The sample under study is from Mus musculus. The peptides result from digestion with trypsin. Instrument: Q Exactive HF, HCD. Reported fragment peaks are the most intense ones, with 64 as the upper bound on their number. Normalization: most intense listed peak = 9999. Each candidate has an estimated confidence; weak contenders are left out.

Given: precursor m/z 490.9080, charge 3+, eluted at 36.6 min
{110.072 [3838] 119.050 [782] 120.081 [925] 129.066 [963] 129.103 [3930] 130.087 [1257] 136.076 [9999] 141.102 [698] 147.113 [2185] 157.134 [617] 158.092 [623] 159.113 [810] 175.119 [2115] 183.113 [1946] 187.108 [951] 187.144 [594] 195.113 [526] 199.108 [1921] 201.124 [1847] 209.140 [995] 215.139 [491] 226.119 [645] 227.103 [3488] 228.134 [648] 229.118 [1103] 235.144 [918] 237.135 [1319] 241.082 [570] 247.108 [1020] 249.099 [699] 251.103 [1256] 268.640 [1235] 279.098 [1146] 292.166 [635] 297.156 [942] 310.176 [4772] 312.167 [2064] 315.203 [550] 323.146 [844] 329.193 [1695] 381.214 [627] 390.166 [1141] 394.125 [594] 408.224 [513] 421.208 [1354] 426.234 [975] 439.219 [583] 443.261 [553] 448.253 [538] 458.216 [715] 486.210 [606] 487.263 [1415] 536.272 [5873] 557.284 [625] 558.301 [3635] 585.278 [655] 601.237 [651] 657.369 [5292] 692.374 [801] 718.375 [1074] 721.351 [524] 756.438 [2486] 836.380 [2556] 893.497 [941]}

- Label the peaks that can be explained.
  129.103 is y1-H2O | 130.087 is y1-NH3 | 136.076 is immonium Y | 147.113 is y1 | 199.108 is b2-NH3 | 268.640 is y4^2 | 292.166 is y2-H2O | 310.176 is y2 | 315.203 is b3 | 390.166 is internal-PEY | 394.125 is internal-YDD | 421.208 is y3-H2O | 426.234 is b4-NH3 | 439.219 is y3 | 443.261 is b4 | 536.272 is y4 | 721.351 is b6 | 836.380 is b7

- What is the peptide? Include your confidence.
  KSVQYDDVPEYK
Estimated confidence: firm
Probably mixed in: LDYGQHVVAGTPGR, 3+, precursor 490.59. Ions: 175.119 is y1 | 229.118 is b2 | 329.193 is y3 | 487.263 is y5 | 558.301 is y6 | 657.369 is y7 | 756.438 is y8 | 893.497 is y9